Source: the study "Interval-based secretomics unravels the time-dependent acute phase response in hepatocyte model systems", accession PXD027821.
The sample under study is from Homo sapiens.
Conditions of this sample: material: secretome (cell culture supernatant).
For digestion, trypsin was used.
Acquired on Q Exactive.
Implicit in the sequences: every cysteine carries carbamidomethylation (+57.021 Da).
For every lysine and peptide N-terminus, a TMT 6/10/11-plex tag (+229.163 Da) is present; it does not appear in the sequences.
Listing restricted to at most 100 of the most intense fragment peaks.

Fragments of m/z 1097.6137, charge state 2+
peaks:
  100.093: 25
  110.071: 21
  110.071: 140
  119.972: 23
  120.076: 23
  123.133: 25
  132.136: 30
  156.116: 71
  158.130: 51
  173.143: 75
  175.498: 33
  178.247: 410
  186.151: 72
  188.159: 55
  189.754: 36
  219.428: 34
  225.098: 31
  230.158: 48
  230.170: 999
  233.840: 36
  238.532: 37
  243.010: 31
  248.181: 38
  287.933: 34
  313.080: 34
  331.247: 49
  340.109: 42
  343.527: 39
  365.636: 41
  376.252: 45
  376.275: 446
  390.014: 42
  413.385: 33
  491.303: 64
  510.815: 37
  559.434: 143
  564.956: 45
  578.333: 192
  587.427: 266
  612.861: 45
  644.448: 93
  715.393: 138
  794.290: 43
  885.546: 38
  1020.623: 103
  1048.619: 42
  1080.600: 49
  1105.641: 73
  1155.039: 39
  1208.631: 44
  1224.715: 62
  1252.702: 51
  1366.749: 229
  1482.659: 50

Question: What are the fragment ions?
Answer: 110.071: Imm-H, 230.170: whole tag, 376.275: y1, 491.303: y2, 559.434: a1, 578.333: y3, 587.427: b1, 644.448: b2, 715.393: y4, 885.546: b5, 1020.623: a6, 1048.619: b6, 1105.641: b7, 1224.715: a8, 1252.702: b8, 1366.749: b9

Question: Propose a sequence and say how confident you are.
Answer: KGPSGYGFNLHSDK (near certain)

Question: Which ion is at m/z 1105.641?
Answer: m/z: 1105.641 | Ion: b7 | Description: the first 7 residues (KGPSGYG), charge 1+

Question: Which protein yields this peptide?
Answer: Na(+)/H(+) exchange regulatory cofactor NHE-RF1 (NHERF1, O14745), residues 159 to 172.